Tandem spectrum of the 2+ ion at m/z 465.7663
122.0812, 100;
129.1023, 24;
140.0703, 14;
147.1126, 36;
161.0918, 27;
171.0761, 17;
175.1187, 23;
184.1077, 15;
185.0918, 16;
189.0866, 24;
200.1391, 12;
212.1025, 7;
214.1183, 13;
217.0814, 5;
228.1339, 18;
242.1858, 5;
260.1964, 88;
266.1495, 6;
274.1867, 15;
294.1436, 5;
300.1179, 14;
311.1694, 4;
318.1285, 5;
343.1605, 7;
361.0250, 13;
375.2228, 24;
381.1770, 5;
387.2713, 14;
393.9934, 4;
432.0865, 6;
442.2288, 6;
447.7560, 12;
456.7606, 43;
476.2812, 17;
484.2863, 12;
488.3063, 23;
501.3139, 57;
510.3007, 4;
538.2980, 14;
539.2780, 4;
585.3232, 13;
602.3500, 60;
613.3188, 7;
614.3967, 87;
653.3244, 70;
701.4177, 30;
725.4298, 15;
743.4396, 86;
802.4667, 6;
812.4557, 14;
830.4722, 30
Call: QTVNLDLK
Assignment confidence: confident
Not ruled out: none found
Error: -0.2 ppm
Backbone bonds with an ion: 7 of 7
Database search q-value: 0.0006
Observed mass: 929.518 Da
Order taken from the database: none
Assigned peaks:
122.0812, 100 "unassigned";
129.1023, 24 "y1-H2O";
140.0703, 14 "unassigned";
147.1126, 36 "y1";
161.0918, 27 "unassigned";
171.0761, 17 "unassigned";
175.1187, 23 "unassigned";
184.1077, 15 "unassigned";
185.0918, 16 "unassigned";
189.0866, 24 "unassigned";
200.1391, 12 "unassigned";
212.1025, 7 "b2-H2O";
214.1183, 13 "unassigned";
217.0814, 5 "unassigned";
228.1339, 18 "unassigned";
242.1858, 5 "y2-H2O";
260.1964, 88 "y2";
266.1495, 6 "unassigned";
274.1867, 15 "unassigned";
294.1436, 5 "unassigned";
300.1179, 14 "unassigned";
311.1694, 4 "b3-H2O";
318.1285, 5 "unassigned";
343.1605, 7 "internal-NLD";
361.0250, 13 "unassigned";
375.2228, 24 "y3";
381.1770, 5 "unassigned";
387.2713, 14 "unassigned";
393.9934, 4 "unassigned";
432.0865, 6 "unassigned";
442.2288, 6 "internal-VNLD";
447.7560, 12 "unassigned";
456.7606, 43 "precursor-H2O++";
476.2812, 17 "unassigned";
484.2863, 12 "unassigned";
488.3063, 23 "y4";
501.3139, 57 "unassigned";
510.3007, 4 "unassigned";
538.2980, 14 "b5-H2O";
539.2780, 4 "b5-NH3";
585.3232, 13 "y5-NH3";
602.3500, 60 "y5";
613.3188, 7 "unassigned";
614.3967, 87 "unassigned";
653.3244, 70 "b6-H2O";
701.4177, 30 "y6";
725.4298, 15 "unassigned";
743.4396, 86 "unassigned";
802.4667, 6 "y7";
812.4557, 14 "unassigned";
830.4722, 30 "unassigned"

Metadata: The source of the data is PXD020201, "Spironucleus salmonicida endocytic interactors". The sample was sourced from Spironucleus salmonicida. Sample conditions: extract: native anti-HA co-immunoprecipitation eluate. Protein cleavage by trypsin. The instrument was Orbitrap Fusion Lumos.